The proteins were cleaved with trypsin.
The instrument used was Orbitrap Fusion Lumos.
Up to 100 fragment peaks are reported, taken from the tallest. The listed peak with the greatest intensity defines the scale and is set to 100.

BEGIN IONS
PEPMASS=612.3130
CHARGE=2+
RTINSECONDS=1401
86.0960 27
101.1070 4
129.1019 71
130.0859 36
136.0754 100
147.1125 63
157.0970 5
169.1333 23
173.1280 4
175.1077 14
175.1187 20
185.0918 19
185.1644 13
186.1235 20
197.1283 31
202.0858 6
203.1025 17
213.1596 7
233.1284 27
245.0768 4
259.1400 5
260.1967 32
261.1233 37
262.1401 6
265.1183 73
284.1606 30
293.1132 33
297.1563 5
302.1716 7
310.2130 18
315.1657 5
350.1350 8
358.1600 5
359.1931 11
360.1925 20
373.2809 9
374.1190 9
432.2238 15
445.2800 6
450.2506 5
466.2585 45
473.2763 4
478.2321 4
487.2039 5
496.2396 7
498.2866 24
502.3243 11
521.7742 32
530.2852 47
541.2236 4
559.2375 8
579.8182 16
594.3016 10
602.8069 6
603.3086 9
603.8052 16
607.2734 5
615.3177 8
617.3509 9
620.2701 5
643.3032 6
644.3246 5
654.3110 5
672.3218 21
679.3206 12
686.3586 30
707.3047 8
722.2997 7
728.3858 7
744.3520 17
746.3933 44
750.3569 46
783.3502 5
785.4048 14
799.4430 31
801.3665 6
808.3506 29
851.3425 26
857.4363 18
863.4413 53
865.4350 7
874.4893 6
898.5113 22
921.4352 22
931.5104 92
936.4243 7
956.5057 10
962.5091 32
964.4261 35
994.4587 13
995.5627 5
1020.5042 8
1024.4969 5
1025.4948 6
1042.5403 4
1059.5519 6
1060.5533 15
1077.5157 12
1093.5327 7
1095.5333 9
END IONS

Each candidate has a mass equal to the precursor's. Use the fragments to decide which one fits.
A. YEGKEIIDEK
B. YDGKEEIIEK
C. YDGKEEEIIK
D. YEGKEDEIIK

It is D, YEGKEDEIIK. Count of matched b and y ions: 12 for A, 5 for B, 9 for C and 18 for D.

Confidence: 99%
Explained peaks:
  136.0754 immonium Y
  931.5104 y8+
  265.1183 a2+
  129.1019 y1-H2O+
  147.1125 y1+
  466.2585 y8++
  746.3933 y6+
  130.0859 y1-NH3+
  964.4261 b8+
  293.1132 b2+
  260.1967 y2+
  521.7742 y9-H2O++
  86.0960 immonium L/I
  851.3425 b7+
  186.1235 internal-GK
  1060.5533 y9+
  1077.5157 b9+
  502.3243 y4+
  617.3509 y5+
  374.1190 internal-EDE
  603.3086 p-H2O++
  373.2809 y3+
  350.1350 b3+
  722.2997 b6+
  728.3858 y6-H2O+
  874.4893 y7+
  487.2039 internal-EDEI
  607.2734 b5+
  358.1600 internal-DEI
  315.1657 internal-EGK
  297.1563 internal-EGK-H2O
  1042.5403 y9-H2O+
  245.0768 internal-ED
  101.1070 immonium K
  478.2321 b4+
Another precursor seems to contribute: TTVLTSNM[Oxidation]PDK (2+), giving b2+ 203.1025, y2+ 262.1401, b3+ 302.1716, y3+ 359.1931, y5+ 620.2701, y6+ 707.3047, y7+ 808.3506, y8+ 921.4352, y9+ 1020.5042